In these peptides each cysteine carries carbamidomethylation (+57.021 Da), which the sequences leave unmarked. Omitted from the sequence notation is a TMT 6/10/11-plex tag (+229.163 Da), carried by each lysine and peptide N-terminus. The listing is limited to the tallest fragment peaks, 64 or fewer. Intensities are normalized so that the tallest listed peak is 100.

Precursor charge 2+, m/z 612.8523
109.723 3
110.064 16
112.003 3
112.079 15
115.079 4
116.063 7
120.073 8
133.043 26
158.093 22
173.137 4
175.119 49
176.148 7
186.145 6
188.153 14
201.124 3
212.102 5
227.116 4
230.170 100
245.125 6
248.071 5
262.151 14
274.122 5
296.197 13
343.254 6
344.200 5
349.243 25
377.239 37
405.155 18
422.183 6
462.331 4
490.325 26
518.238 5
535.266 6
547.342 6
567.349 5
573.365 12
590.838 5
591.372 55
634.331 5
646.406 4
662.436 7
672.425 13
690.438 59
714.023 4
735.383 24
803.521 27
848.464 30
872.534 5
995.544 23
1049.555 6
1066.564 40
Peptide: FLTVLCSR (0.99)
Elemental formula: C52[13C]4H94N13[15N]O14S
Source protein: Annexin A4 (ANXA4, P09525)
Neutral mass: 1223.690 Da
Labelled peaks:
230.170  intact tag
690.438  b4
591.372  b3
175.119  y1
377.239  b1
848.464  y7
803.521  b5
133.043  Imm-C(cam)
490.325  b2
349.243  a1
735.383  y6
158.093  y1-NH3
405.155  y3-NH3
262.151  y2
672.425  b4-H2O
573.365  b3-H2O
245.125  y2-NH3
535.266  y4
422.183  y3
518.238  y4-NH3
248.071  internal CS
274.122  internal LC
634.331  y5
462.331  a2
201.124  internal TV

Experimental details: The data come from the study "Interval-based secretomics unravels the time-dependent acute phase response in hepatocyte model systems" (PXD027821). This one is from Homo sapiens. The peptides result from digestion with trypsin. Measurements were performed with Q Exactive as the instrument.